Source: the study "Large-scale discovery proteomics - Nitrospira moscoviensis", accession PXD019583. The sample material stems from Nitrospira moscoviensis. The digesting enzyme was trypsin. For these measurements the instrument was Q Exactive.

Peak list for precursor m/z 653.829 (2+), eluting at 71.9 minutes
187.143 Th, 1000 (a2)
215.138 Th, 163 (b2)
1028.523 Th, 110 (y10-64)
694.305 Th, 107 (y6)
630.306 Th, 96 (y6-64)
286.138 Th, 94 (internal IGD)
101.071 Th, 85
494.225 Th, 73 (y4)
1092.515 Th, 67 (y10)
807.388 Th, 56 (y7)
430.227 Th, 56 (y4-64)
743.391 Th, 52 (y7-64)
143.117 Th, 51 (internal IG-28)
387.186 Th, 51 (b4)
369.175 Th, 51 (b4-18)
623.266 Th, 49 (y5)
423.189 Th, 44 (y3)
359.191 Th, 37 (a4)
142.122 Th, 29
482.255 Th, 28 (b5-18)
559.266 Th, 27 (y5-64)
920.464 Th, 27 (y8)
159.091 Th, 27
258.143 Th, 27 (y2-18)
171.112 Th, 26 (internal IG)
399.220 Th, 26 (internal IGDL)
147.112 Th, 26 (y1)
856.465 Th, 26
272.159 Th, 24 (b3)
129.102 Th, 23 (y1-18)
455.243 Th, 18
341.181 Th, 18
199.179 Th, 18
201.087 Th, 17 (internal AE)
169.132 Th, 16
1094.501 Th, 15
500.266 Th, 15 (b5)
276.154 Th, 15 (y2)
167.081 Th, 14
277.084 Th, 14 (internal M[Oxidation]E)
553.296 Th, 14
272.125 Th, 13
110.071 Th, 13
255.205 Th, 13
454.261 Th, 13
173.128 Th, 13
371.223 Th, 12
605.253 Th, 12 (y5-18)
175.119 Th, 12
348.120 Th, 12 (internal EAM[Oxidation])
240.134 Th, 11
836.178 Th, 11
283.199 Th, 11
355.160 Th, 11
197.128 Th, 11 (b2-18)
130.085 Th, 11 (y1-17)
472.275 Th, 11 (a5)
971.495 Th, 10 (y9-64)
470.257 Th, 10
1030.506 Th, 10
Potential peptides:
1. TIGDLIAEAM[Oxidation]EK (0.99)
Modifications: oxidation on M10
Chemical formula: C55H95N13O21S
Explained intensity: 85%
Backbone bonds with an ion: 10 of 11
Neutral mass: 1305.643 Da